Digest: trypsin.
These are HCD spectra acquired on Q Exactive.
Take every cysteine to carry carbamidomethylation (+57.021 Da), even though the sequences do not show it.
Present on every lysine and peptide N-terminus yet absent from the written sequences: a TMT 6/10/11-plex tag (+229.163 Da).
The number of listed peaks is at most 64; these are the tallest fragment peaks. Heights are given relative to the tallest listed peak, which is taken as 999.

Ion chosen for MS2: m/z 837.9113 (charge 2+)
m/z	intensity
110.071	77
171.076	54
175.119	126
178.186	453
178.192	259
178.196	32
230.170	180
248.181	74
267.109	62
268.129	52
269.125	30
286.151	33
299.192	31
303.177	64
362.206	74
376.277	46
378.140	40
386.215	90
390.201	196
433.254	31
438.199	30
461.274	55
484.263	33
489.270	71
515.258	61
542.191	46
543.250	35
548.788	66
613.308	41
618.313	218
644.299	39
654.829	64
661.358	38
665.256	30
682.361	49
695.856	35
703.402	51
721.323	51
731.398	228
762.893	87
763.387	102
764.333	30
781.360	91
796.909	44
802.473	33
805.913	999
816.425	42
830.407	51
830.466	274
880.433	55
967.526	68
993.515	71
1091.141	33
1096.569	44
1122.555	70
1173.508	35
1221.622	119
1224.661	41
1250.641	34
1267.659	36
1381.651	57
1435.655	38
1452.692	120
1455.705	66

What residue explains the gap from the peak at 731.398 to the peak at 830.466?
Gap: 99.068 | Match: valine (V) | Residue mass: 99.068

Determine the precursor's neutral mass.
First m/z − 1.00728, then × 2: 1673.808 Da.

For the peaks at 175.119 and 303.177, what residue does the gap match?
Observed difference: 128.058. Matching residue: glutamine (Q). Residue mass: 128.059.

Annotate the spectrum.
110.071: imm. H
175.119: y1
230.170: whole tag
286.151: y2-NH3
303.177: y2
362.206: a1
386.215: y3-CH4SO
390.201: b1
461.274: a2
484.263: b6^2
489.270: b2
515.258: y4-CH4SO
548.788: b7^2
613.308: b8^2
618.313: b3
644.299: y5-CH4SO
703.402: a4
731.398: b4
781.360: y6-CH4SO
802.473: a5
805.913: precursor-CH4SO^2
830.466: b5
880.433: y7-CH4SO
967.526: b6
993.515: y8-CH4SO
1096.569: b7
1122.555: y9-CH4SO
1221.622: y10-CH4SO

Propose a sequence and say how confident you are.
CVELVHEEM[Oxidation]QR
Est. probability: 99%
Not ruled out: nothing close

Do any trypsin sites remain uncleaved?
No missed sites.